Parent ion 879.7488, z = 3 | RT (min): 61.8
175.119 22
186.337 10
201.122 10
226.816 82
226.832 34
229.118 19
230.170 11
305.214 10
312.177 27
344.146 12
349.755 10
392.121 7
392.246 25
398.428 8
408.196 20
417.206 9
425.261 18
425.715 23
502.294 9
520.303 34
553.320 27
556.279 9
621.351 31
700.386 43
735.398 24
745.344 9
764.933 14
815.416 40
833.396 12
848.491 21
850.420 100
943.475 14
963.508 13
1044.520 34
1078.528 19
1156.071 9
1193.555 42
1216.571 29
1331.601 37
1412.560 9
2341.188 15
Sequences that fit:
1. [TMTpro]-SQTNDLDDLDGDTQDFQIHR (99%)
Formula: C103[13C]7H170N30[15N]2O43
Error: -1.1 ppm
Stretches of unproven order: G11-D12
Assigned peaks: 175.119 is y(1)+ | 201.122 is DL-CO internal | 229.118 is DL internal | 305.214 is intact tag | 312.177 is y(2)+ | 344.146 is DLD internal | 392.246 is b(1)+ | 425.261 is y(3)+ | 502.294 is b(2)-H2O+ | 520.303 is b(2)+ | 553.320 is y(4)+ | 621.351 is b(3)+ | 700.386 is y(5)+ | 735.398 is b(4)+ | 815.416 is y(6)+ | 833.396 is b(5)-NH3+ | 850.420 is b(5)+ | 943.475 is y(7)+ | 963.508 is b(6)+ | 1044.520 is y(8)+ | 1078.528 is b(7)+ | 1193.555 is b(8)+ | 1216.571 is y(10)+ | 1331.601 is y(11)+

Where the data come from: Enzyme: trypsin. Instrument = Orbitrap Fusion Lumos.